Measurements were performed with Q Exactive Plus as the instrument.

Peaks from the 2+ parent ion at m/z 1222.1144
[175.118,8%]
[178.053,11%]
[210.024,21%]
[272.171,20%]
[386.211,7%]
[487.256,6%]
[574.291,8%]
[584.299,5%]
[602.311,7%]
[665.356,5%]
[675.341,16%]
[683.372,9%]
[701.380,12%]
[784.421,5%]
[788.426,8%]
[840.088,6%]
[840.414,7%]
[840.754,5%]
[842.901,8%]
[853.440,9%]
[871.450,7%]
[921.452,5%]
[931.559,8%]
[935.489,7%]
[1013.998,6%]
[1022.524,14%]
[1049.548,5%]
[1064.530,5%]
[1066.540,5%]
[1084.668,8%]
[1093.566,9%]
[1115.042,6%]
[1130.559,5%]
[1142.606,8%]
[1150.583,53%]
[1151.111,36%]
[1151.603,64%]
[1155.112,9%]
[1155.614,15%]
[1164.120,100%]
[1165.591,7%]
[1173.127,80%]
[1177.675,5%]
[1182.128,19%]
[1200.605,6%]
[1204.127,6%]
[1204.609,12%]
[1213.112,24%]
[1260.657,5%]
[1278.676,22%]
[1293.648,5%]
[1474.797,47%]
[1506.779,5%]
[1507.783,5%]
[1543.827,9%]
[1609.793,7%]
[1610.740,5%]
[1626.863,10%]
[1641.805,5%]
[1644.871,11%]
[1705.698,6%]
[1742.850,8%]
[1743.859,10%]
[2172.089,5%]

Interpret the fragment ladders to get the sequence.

Precursor (2+) at m/z 1222.1144: neutral mass 2442.214 Da.

y series, read from the C-terminus, starting from water plus a proton (19.018):
y1 175.118: +156.100 = R
y2 272.171: +97.053 = P
y3 386.211: +114.040 = N
y4 487.256: +101.045 = T
y5 574.291: +87.035 = S
y6 675.341: +101.050 = T
y7 788.426: +113.085 = L/I
y8 935.489: +147.063 = F
y9 1022.524: +87.035 = S
y10 1093.566: +71.042 = A
y11 1150.583: +57.017 = G
y12 1278.676: +128.093 = K
y14 1474.797: +196.121 = maybe P + V; order not shown
y15 1641.805: +167.008 = S(+79.97)
y16 1742.850: +101.045 = T
MH+ minus the last y ion: 700.37 = residues left unassigned

The b ions, taken from the N-terminus, build up from a proton (1.007):
b? 602.311: +601.304 = residues left unassigned
b? 701.380: +99.069 = V
b? 1293.648: +592.268 = residues left unassigned

Result: (601.304 Da)VTS(ph)(196.121 Da)KGASFLTSTNPR, incomplete where a mass is shown. L = Leu or Ile.

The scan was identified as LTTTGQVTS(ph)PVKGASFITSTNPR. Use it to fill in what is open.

601.304 Da is LTTTGQ, whose residues add up to 601.307.
196.121 Da is PV, whose residues add up to 196.121.
Peptide mass: 2442.216 Da (calculated).

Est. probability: 0.98
Peak identities:
175.118 → y1
272.171 → y2
386.211 → y3
487.256 → y4
574.291 → y5
584.299 → b6-H2O
602.311 → b6
675.341 → y6
683.372 → b7-H2O
701.380 → b7
784.421 → b8-H2O
788.426 → y7
871.450 → b9-H3PO4
921.452 → y17++
935.489 → y8
1013.998 → y19++
1022.524 → y9
1064.530 → y20++
1093.566 → y10
1115.042 → y21++
1150.583 → y11
1151.603 → y11 iso1
1173.127 → prec-H3PO4++
1213.112 → prec-H2O++
1260.657 → y12-H2O
1278.676 → y12
1293.648 → b12
1474.797 → y14
1543.827 → y15-H3PO4
1641.805 → y15
1644.871 → y16-H3PO4
1742.850 → y16
1743.859 → y16 iso1